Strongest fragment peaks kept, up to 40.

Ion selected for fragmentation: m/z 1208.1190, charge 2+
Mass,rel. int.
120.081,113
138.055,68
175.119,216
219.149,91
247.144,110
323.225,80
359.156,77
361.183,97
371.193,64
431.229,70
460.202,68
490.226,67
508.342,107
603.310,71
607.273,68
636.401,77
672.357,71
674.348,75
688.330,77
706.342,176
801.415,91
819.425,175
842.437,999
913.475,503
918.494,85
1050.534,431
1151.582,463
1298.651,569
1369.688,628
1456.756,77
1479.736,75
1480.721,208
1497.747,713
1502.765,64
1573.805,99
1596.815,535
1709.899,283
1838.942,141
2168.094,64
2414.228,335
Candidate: VFTTQELVQAFTHAPAALEADR
Probability correct: 0.99
Modifications: none
Chemical formula: C108H167N29O34
Precursor error: +0.2 ppm
Backbone bonds with an ion: 16 of 21
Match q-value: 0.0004
Order not shown by the fragments: V1-F2, T3-Q5, P15-A16, A20-D21
Labelled peaks: 120.081: F immonium, 175.119: y1, 219.149: a2, 247.144: b2, 359.156: TQE internal, 361.183: y3, 371.193: QEL internal, 431.229: b4-H2O, 460.202: TTQE internal, 490.226: y4, 603.310: y5, 674.348: y6, 688.330: b6-H2O, 706.342: b6, 801.415: b7-H2O, 819.425: b7, 842.437: y8, 913.475: y9, 918.494: b8, 1050.534: y10, 1151.582: y11, 1298.651: y12, 1369.688: y13, 1479.736: y14-H2O, 1480.721: y14-NH3, 1497.747: y14, 1502.765: b13, 1573.805: b14, 1596.815: y15, 1709.899: y16, 1838.942: y17

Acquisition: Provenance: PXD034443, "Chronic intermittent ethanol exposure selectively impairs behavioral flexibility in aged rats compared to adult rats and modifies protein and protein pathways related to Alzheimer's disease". The biological source of the sample is Rattus norvegicus. Conditions of this sample: material: hippocampus; time: young adult (8 weeks old at start); tmt mix: ethanol gavage and water gavage rats; fraction: 3. The digest was prepared with trypsin. Instrument | Q Exactive HF.